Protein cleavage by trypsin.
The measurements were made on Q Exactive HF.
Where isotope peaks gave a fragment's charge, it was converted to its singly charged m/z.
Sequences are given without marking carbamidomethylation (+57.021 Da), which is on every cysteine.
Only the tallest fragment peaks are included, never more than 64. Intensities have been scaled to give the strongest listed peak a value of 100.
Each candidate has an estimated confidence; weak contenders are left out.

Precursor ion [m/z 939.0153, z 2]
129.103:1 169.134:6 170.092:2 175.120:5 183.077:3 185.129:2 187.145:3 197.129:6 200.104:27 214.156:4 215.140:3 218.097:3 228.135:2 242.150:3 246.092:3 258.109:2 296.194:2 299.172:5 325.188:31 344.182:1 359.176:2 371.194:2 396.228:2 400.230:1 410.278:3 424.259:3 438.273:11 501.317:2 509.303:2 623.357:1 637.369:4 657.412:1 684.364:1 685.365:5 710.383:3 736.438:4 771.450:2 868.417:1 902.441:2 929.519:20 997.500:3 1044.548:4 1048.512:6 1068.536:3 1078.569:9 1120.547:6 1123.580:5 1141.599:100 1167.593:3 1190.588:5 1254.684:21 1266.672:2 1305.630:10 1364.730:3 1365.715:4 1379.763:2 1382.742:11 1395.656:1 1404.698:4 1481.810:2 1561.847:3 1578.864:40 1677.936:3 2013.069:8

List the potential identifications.
1) AQVPVQLPDGTNGVQVVR, probability 99%

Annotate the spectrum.
1141.599 = y(11)+ | 1578.864 = y(15)+ | 325.188 = int QVP | 200.104 = b(2)+ | 1254.684 = y(12)+ | 929.519 = y(9)+ | 438.273 = int PVQL | 1382.742 = y(13)+ | 197.129 = int VP | 169.134 = int VP-CO | 299.172 = b(3)+ | 1123.580 = y(11)-H2O+ | 175.120 = y(1)+ | 1365.715 = y(13)-NH3+ | 736.438 = b(7)+ | 214.156 = int QL-CO | 1044.548 = y(10)+ | 183.077 = b(2)-NH3+ | 1561.847 = y(15)-NH3+ | 1677.936 = y(16)+ | 424.259 = int QVPV | 1364.730 = y(13)-H2O+ | 242.150 = int QL | 1481.810 = y(14)+ | 228.135 = int QV | 771.450 = y(7)+ | 396.228 = b(4)+ | 501.317 = y(4)+ | 657.412 = y(6)+ | 623.357 = b(6)+

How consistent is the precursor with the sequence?
With a calculated m/z of 939.0156, the error comes to -0.3 ppm.

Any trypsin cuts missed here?
There are none.